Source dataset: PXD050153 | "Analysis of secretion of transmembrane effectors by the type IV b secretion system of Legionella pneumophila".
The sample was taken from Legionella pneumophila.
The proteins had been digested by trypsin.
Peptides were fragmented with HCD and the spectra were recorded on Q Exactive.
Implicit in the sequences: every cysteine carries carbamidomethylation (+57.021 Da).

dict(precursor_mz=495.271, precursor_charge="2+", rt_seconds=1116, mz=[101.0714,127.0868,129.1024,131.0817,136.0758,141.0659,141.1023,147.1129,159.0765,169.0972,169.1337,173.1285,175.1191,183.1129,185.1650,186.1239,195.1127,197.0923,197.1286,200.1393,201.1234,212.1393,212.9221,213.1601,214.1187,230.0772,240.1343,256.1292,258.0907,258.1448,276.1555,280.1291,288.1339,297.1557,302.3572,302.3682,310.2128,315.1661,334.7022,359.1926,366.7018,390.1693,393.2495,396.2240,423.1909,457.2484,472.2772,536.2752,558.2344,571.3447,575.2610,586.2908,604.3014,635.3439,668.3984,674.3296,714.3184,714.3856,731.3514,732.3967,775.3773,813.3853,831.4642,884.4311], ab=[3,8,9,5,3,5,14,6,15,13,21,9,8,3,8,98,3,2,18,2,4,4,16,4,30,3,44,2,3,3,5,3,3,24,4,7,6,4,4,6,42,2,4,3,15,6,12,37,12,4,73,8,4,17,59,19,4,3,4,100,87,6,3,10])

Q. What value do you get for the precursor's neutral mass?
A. A neutral mass of 988.527 Da follows from (m/z − 1.00728) × 2.

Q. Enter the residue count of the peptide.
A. Peptide length = 9 residues.

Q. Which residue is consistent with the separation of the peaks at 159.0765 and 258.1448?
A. The observed gap, 99.0683, agrees with the residue mass of valine (V), 99.0684.

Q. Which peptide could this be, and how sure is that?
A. ASVPVIM[+15.9949]EK
Conf.: almost certain
Next best: none in contention

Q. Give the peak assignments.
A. 147.1129 (y1), 276.1555 (y2), 423.1909 (y3), 536.2752 (y4), 635.3439 (y5), 732.3967 (y6), 366.7018 (y6++), 831.4642 (y7), 159.0765 (b2), 258.1448 (b3), 714.3856 (b7), 129.1024 (y1-H2O), 359.1926 (y3-CH4SO), 472.2772 (y4-CH4SO), 571.3447 (y5-CH4SO), 668.3984 (y6-CH4SO), 334.7022 (y6-CH4SO++), 141.0659 (b2-H2O), 240.1343 (b3-H2O), 131.0817 (a2), 310.2128 (int PVI), 390.1693 (int IM[+15.9949]E), 457.2484 (int PVIM[+15.9949]), 586.2908 (int PVIM[+15.9949]E)

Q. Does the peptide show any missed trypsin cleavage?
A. None were missed.